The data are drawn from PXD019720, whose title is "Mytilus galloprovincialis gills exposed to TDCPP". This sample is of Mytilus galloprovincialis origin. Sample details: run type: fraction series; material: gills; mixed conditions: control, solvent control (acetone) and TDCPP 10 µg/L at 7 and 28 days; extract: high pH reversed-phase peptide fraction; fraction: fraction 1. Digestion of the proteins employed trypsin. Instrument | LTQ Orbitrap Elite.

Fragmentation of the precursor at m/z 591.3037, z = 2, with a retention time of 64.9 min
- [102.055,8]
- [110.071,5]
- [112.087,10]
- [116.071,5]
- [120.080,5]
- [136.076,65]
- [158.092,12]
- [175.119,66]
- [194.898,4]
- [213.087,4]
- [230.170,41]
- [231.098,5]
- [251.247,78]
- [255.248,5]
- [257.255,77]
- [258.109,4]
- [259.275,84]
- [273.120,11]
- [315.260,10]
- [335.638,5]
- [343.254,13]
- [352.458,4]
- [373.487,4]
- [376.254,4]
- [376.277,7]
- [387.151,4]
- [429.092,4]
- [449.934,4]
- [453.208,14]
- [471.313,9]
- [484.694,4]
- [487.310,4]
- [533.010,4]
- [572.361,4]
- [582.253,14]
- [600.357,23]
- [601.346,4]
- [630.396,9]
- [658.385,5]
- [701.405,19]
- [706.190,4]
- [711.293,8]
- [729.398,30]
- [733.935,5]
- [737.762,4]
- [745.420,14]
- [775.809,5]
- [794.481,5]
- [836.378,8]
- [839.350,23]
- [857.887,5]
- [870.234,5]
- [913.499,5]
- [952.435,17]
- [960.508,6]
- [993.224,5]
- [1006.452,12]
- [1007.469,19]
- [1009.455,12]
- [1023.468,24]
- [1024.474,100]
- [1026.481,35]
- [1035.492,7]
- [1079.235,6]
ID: (+229.16)-LQEEYDR
Conf.: 0.95
Modified residues: a TMT 6/10/11-plex tag on the N-terminus; Elemental formula: C48[13C]4H81N12[15N]O18; Calculated mass: 1180.5927 Da; Measured neutral mass: 1180.593 Da
Fragment assignments: 102.06 -> imm. E, 112.09 -> imm. R-NH3, 136.08 -> imm. Y, 158.09 -> y1-NH3, 175.12 -> y1, 230.17 -> cleaved tag, 273.12 -> y2-NH3, 315.26 -> a1, 343.25 -> b1, 387.15 -> internal QEE, 453.21 -> y3, 471.31 -> b2, 572.36 -> a3, 582.25 -> y4, 600.36 -> b3, 701.41 -> a4, 711.29 -> y5, 729.40 -> b4, 839.35 -> y6